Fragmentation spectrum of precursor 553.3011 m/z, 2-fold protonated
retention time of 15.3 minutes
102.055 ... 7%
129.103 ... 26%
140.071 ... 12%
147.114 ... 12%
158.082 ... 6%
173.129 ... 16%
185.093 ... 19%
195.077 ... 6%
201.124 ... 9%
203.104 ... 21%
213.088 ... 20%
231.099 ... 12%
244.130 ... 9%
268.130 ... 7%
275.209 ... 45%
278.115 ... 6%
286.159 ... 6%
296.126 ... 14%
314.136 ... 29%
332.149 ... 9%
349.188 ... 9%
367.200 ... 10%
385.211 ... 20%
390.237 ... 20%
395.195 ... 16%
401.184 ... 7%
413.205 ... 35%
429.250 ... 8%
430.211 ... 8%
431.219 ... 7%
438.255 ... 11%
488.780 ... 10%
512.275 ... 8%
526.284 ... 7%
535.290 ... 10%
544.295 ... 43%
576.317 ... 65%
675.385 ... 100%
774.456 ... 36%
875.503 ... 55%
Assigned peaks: y1 = 147.11, y2 = 275.21, y3 = 390.24, y4 = 576.32, y5 = 675.39, y6 = 774.46, y7 = 875.50, y7²⁺ = 438.26, y8²⁺ = 488.78, b2 = 231.10, b3 = 332.15, b4 = 431.22, y1-H2O = 129.10, y7-H2O²⁺ = 429.25, b2-H2O = 213.09, b3-H2O = 314.14, b4-H2O = 413.21, b5-H2O = 512.28, a1 = 102.06, a2 = 203.10, precursor-H2O²⁺ = 544.30, int TV-CO = 173.13, int TV = 201.12, int DK = 244.13, int VW = 286.16, int VWD = 401.18, int WDK = 430.21
What it could be:
1) ETTVVWDKK (0.99)
Elemental formula: C50H80N12O16 | Precursor mass error: +5.5 ppm | Intensity explained: 82% | Cleavages seen: 8 of 8

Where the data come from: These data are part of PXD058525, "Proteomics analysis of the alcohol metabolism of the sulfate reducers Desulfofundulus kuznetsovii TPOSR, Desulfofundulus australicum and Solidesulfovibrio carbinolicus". The sample: material: cells; genotype: wild type; treatment: electron donor: methanol; dose: 20 mM; medium: sulfate basal medium with cobalt and vitamin B12; time: mid-exponential phase. Digested with trypsin. Spectra from Orbitrap Exploris 480, fragmentation method HCD.